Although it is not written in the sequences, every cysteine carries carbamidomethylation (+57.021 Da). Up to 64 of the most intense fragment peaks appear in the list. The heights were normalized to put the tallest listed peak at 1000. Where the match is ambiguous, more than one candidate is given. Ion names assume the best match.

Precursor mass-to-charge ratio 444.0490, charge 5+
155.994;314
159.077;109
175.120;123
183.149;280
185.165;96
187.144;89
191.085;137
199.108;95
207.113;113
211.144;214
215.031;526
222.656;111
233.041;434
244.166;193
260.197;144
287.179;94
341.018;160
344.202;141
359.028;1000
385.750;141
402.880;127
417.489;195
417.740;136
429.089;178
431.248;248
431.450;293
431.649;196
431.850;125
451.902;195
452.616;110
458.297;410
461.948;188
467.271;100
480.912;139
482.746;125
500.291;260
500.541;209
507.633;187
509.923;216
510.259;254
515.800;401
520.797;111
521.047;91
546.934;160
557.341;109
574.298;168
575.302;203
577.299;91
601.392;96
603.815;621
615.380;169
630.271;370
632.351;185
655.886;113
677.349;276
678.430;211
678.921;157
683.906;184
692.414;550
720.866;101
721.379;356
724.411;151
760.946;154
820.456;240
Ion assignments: -
ID: no confident match
Observed mass: 2215.209 Da

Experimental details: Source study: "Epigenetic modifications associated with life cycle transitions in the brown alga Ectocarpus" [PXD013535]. Taxonomy: Ectocarpus siliculosus. Histones acid-extracted from isolated nuclei, TCA-precipitated, separated on 14% SDS-PAGE; bands excised and digested with trypsin/LysC (or chymotrypsin, ArgC, elastase); nanoLC-MS/MS on Q Exactive HF-X or TripleTOF 6600, Mascot search. The sample: strain: Ec32; material: histones from isolated nuclei; extract: acid-extracted histones, SDS-PAGE gel band, protease digest. Proteolytic enzyme: trypsin. How were the spectra acquired? On Q Exactive HF-X, using HCD.